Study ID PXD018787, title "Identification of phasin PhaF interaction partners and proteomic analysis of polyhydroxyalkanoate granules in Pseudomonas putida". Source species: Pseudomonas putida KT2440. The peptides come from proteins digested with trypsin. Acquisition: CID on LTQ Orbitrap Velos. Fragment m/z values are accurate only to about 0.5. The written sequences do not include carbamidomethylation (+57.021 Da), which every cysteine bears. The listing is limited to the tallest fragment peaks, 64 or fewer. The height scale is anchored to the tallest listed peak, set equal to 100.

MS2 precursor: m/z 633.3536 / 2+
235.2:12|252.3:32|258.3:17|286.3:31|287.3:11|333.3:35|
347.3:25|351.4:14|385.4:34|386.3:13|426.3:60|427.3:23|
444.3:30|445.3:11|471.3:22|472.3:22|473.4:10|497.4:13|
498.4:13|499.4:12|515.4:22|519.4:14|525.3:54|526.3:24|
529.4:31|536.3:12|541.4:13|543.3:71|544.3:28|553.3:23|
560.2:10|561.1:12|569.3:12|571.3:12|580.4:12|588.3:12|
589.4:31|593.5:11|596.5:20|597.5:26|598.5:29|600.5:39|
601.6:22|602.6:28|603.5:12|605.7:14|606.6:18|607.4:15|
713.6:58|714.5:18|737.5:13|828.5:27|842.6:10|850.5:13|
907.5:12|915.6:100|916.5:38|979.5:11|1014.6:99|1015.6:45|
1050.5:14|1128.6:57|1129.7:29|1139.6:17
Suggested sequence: HNVSDLAGIALR - fairly confident, 90%
Modifications: none | Chemical formula: C54H92N18O17 | Monoisotopic mass: 1264.6888 Da | Bonds covered: 9 of 11 | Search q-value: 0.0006 | Species: Pseudomonas putida
Ions assigned:
235.2	b2-17
252.3	b2
472.3	y4
525.3	a5
529.4	y5
536.3	b5-17
553.3	b5
600.5	y6
713.6	y7
714.5	y7 M+1
737.5	b7
828.5	y8
907.5	b9
915.6	y9
916.5	y9 M+1
1014.6	y10
1015.6	y10 M+1
1128.6	y11
1129.7	y11 M+1